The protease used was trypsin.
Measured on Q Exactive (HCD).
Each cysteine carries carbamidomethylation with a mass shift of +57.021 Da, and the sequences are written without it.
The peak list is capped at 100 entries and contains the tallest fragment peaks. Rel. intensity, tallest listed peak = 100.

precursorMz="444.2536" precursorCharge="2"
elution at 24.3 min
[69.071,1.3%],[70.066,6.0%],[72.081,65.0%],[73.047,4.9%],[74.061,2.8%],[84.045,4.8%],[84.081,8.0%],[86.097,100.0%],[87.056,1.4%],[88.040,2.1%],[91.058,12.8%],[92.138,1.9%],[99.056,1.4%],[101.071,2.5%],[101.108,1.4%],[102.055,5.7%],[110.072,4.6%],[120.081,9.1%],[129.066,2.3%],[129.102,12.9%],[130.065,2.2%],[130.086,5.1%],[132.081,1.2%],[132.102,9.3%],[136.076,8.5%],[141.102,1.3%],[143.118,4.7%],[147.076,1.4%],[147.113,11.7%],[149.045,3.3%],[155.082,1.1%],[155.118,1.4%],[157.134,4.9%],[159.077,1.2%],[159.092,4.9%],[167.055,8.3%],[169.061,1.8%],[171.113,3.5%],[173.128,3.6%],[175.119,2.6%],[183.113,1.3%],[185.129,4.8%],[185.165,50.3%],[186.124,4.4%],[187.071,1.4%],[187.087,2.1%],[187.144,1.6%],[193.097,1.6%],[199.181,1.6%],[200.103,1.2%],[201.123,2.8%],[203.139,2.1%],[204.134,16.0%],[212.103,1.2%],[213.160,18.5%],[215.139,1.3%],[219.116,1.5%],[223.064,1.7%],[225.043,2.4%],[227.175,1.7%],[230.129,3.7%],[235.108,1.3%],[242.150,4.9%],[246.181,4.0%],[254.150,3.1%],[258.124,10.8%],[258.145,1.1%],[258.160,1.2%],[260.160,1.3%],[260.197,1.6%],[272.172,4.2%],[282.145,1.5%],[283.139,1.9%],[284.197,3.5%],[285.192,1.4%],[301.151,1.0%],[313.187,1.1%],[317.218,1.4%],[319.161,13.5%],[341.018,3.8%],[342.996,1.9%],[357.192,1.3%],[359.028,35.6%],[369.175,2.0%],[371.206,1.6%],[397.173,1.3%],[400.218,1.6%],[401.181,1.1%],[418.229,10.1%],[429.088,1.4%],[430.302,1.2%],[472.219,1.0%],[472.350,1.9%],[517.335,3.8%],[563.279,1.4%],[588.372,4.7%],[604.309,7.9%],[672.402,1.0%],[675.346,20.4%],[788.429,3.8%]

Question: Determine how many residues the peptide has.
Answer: Length: 8 residues.

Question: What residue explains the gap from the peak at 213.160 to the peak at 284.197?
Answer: It works out to 71.037, which fits alanine (A) (residue mass 71.037).

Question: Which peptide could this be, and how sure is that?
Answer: VLAWVDGK (0.99)

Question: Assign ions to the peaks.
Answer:
| m/z | ion |
|---|---|
| 72.081 | immonium V |
| 84.081 | immonium K-17 |
| 86.097 | immonium L/I |
| 88.040 | immonium D |
| 101.108 | immonium K |
| 129.102 | y1-18 |
| 130.086 | y1-17 |
| 147.113 | y1 |
| 157.134 | int LA-28 |
| 159.092 | immonium W |
| 185.129 | int LA |
| 185.165 | a2 |
| 186.124 | y2-18 |
| 204.134 | y2 |
| 213.160 | b2 |
| 230.129 | int AW-28 |
| 258.124 | int AW |
| 284.197 | b3 |
| 301.151 | y3-18 |
| 319.161 | y3 |
| 357.192 | int AWV |
| 371.206 | int LAW |
| 400.218 | y4-18 |
| 401.181 | int WVD |
| 418.229 | y4 |
| 472.219 | int AWVD |
| 604.309 | y5 |
| 675.346 | y6 |
| 788.429 | y7 |

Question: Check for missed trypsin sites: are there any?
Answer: There are none.

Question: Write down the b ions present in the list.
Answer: b2 and b3.

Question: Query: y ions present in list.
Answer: y1, y2, y3, y4, y5, y6 and y7.